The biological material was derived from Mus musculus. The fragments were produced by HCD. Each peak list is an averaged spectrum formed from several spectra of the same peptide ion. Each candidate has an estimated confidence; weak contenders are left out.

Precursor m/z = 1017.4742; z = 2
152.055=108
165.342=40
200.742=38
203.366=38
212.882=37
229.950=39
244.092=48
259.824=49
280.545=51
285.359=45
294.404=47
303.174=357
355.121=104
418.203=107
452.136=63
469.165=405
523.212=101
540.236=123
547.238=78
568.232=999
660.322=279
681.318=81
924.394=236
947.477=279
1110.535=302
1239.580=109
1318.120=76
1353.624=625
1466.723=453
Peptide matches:
1. E[Glu->pyro-Glu]NENVINEYSSILEDQR: 99%
Chemical formula: C85H132N24O34; Protein's organism: Mus musculus; Order not fixed by the main ion series: E1-E3, S10-I12, Q16-R17
Marked peaks:
b5	568.232
y11	1353.624
y12	1466.723
b4	469.165
y2	303.174
y9	1110.535
y8	947.477
y5	660.322
b8	924.394
a5	540.236
y10	1239.580
y3	418.203
b3	355.121
b6	681.318
y4	547.238
b4-NH3	452.136
internal NE	244.092